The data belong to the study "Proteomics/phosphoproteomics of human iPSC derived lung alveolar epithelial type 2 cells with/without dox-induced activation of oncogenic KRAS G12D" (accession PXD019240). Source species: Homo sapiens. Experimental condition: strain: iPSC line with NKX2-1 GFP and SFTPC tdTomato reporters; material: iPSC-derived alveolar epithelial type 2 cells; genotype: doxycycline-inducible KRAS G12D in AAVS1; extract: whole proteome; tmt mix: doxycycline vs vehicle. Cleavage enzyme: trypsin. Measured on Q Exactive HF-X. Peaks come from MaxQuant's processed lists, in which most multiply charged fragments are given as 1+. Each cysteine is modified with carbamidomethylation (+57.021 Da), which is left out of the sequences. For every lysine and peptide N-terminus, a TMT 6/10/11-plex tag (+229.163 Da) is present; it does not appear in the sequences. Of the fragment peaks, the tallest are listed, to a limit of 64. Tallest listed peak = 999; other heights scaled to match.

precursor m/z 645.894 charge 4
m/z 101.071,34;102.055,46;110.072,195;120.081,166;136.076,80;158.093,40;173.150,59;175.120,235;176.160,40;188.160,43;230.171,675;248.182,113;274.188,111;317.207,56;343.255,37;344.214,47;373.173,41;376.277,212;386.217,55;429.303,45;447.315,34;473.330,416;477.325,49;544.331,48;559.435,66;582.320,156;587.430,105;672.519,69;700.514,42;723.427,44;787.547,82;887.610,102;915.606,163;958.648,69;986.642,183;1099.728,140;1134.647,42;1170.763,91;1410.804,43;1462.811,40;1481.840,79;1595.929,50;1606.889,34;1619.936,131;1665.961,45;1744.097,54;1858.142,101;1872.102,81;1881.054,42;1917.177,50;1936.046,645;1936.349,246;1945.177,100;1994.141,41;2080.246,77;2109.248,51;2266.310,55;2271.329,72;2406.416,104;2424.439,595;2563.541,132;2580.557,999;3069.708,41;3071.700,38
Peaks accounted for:
ion	m/z
y1	376.277
y2	473.330
y4	723.427
y8	1410.804
y9	1481.840
y11	1665.961
y13	1881.054
y14	1994.141
b1	587.430
b2	700.514
b3	787.547
b4	915.606
b5	986.642
b6	1099.728
b7	1170.763
b10	1744.097
b11	1858.142
b12	1945.177
a1	559.435
a2	672.519
a4	887.610
a5	958.648
a12	1917.177
precursor	2580.557
immonium Q	101.071
immonium E	102.055
immonium Y	136.076
cleaved tag	230.171
Putative peptide: KISQALASKENSYPK (confidence 99%)
Modified residues: only the fixed ones
Elemental formula: C105[13C]16H202N24[15N]4O32
Theoretical neutral mass: 2579.5458 Da
Share of listed intensity explained: 51%
Bonds covered: 12 of 14
Taxon: Homo sapiens